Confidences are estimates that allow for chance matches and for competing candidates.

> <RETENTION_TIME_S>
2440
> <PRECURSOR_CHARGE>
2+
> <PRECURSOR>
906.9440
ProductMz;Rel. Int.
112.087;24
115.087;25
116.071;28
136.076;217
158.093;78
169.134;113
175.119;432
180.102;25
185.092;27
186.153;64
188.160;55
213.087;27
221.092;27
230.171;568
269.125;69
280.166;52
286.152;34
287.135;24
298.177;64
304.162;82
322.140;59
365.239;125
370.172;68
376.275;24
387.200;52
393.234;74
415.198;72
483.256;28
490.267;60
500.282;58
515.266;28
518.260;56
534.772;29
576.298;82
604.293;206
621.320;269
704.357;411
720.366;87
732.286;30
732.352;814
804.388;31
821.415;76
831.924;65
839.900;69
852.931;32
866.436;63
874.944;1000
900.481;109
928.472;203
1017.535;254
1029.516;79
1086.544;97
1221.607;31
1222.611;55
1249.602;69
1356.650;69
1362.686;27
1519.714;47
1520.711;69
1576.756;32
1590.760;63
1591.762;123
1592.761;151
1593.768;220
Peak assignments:
175.119 → y1 +R
304.162 → y2 +E
393.234 → b1 +[+229.1629]-Y
604.293 → b4 +D[-18.0106]GG
732.352 → b5 +Q
928.472 → b7 +PV
1029.516 → b8 +T
1086.544 → b9 +G
1249.602 → b10 +Y
1362.686 → b11 +L
158.093 → y1-17
286.152 → y2-18
287.135 → y2-17
387.200 → y3-64
500.282 → y4-64
720.366 → y6-64
821.415 → y7-64
1017.535 → y9-64
1356.650 → y13-64
365.239 → a1
576.298 → a4
704.357 → a5
900.481 → a7
1221.607 → a10
874.944 → precursor-64^2+
280.166 → PVT-18 internal
298.177 → PVT internal
322.140 → TGY internal
518.260 → PVTGY internal
112.087 → imm R-17
136.076 → imm Y
230.171 → intact tag
Peptide: [+229.1629]-YD[-18.0106]GGQPVTGYLM[+15.9949]ER
Confidence in the match: 85%
Modifications: a TMT 6/10/11-plex tag on the N-terminus, dehydration on D2 and oxidation on M12 | Chemical formula: C77[13C]4H122N19[15N]O25S | Calculated mass: 1811.8715 Da | Explained intensity: 73%

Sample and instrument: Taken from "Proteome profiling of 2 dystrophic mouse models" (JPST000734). This sample is of Mus musculus origin. Proteins were cut into peptides with trypsin. Recorded with HCD fragmentation (instrument: Q Exactive).